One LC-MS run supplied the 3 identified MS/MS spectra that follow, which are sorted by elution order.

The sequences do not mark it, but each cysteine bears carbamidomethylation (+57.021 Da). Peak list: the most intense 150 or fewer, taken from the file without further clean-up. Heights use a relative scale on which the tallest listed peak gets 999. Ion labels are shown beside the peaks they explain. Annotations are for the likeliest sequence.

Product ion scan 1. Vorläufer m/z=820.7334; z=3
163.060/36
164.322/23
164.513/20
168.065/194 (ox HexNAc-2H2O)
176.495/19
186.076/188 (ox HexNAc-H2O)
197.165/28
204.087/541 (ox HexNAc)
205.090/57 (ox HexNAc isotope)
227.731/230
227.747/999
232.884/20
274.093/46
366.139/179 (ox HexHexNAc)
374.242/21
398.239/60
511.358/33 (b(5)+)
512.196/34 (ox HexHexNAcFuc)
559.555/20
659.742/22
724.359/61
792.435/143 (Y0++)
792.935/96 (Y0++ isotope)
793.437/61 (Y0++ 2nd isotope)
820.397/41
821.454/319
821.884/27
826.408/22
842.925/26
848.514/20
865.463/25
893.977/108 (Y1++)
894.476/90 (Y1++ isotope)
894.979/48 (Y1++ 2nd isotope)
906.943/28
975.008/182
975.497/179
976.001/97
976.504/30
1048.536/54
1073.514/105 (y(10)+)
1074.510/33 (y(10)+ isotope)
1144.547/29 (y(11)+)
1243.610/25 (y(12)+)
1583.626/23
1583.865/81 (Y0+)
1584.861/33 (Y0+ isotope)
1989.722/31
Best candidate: KVLVAPPSEEAN[Glycan:HexNAc2Hex2Fuc1]TTK, probable
Modified residues: an N-glycan of composition HexNAc2Hex2Fuc1 on N12

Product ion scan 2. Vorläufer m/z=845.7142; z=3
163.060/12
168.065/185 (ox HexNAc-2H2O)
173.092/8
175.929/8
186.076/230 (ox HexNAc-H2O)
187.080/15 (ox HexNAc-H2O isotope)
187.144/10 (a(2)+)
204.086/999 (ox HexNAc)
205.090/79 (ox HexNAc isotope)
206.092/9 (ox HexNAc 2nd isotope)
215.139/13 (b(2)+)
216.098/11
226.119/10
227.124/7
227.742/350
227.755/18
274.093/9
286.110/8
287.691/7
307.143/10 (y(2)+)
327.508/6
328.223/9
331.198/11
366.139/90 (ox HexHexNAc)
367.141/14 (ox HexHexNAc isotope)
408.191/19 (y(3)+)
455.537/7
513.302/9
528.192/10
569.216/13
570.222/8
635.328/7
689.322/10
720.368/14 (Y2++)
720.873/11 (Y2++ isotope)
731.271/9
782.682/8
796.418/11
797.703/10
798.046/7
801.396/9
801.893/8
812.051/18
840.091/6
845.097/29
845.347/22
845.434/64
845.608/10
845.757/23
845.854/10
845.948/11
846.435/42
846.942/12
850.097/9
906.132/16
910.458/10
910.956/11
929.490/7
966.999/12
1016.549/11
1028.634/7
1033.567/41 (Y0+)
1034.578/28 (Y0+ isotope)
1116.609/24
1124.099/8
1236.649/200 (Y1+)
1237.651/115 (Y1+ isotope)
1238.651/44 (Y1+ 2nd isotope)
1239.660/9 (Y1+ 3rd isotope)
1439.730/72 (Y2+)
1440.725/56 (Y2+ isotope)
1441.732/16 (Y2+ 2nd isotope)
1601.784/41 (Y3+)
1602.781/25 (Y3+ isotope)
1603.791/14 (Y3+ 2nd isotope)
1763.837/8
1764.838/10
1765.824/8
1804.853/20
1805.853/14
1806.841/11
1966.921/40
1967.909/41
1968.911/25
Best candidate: TIIAN[Glycan:HexNAc5Hex3]LTCK, probable
Modified residues: an N-glycan of composition HexNAc5Hex3 on N5

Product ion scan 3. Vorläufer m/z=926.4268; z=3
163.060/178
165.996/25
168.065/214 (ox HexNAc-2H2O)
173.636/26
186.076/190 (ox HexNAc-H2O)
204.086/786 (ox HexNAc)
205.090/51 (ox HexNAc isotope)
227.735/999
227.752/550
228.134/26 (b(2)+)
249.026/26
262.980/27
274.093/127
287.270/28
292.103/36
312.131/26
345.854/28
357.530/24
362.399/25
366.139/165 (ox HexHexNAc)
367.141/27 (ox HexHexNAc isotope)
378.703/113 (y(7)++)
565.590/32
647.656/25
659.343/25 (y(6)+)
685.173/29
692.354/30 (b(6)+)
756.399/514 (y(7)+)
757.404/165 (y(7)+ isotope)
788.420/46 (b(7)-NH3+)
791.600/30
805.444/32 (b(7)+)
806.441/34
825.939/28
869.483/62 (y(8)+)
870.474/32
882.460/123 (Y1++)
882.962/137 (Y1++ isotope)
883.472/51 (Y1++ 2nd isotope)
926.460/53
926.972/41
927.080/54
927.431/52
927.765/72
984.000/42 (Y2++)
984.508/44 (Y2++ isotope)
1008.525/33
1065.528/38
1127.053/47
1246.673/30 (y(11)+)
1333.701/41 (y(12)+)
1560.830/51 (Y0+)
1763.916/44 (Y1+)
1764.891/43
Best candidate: NISYTLLPPSSNVR plus an N-glycan near 1216 Da; its composition is open, probable

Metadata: Digest: trypsin. MS2 fragmentation method: HCD.